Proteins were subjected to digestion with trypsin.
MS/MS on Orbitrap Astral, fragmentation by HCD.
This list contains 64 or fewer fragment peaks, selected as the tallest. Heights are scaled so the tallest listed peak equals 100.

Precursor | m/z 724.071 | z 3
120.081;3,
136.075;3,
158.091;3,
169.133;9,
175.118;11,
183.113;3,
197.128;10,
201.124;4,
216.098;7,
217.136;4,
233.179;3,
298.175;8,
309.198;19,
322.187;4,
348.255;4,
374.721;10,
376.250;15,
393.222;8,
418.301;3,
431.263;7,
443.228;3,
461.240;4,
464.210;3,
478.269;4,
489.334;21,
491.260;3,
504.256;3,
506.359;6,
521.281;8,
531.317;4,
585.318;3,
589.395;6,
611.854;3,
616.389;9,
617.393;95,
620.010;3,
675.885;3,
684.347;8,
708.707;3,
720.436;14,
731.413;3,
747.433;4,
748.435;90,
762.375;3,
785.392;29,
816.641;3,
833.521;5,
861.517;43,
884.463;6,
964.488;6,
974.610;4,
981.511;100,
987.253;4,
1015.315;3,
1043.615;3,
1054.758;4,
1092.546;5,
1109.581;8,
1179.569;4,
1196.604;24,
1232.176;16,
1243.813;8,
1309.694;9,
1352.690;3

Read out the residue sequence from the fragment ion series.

The precursor at m/z 724.071 with charge 3+ has a neutral mass of 2169.191 Da.

The y ions, taken from the C-terminus, build up from water plus a proton (19.018):
y1 175.118: +156.100 = R
y2 322.187: +147.069 = F
y3 393.222: +71.035 = A
y4 521.281: +128.059 = Q
y5 684.347: +163.066 = Y
y6 785.392: +101.045 = T
y7 884.463: +99.071 = V
y8 981.511: +97.048 = P
y9 1109.581: +128.070 = Q
y10 1196.604: +87.023 = S
y11 1309.694: +113.090 = L/I
Interval from the last y ion to the full peptide (MH+): 860.50 = a gap, not read here

b ladder (N-terminus first), start = proton (1.007):
b1 376.250: +375.243 = A with the terminal +304.21
b2 489.334: +113.084 = L/I
b3 617.393: +128.059 = Q
b4 748.435: +131.042 = M
b5 861.517: +113.082 = L/I
b6 974.610: +113.093 = L/I

The peptide matched here is (tmtpro)-ALQMLLSQPVTYQAFR; its mass is calculated as 2169.194 Da. Telling L from I takes more than these masses.

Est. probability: 99%
Peak identities: 120.081 -> imm. F, 136.075 -> imm. Y, 158.091 -> y1-NH3, 169.133 -> int PV-CO, 175.118 -> y1, 183.113 -> int LS-H2O, 197.128 -> int PV, 201.124 -> int LS, 216.098 -> int SQ, 298.175 -> int PVT, 322.187 -> y2, 348.255 -> a1, 376.250 -> b1, 393.222 -> y3, 461.240 -> int PVTY, 464.210 -> int TYQA, 489.334 -> b2, 491.260 -> y8²⁺, 504.256 -> y4-NH3, 521.281 -> y4, 589.395 -> a3, 617.393 -> b3, 684.347 -> y5, 720.436 -> a4, 731.413 -> b4-NH3, 748.435 -> b4, 785.392 -> y6, 833.521 -> a5, 861.517 -> b5, 884.463 -> y7, 964.488 -> y8-NH3, 974.610 -> b6, 981.511 -> y8, 1043.615 -> b7-H2O, 1092.546 -> y9-NH3, 1109.581 -> y9, 1179.569 -> y10-NH3, 1196.604 -> y10, 1309.694 -> y11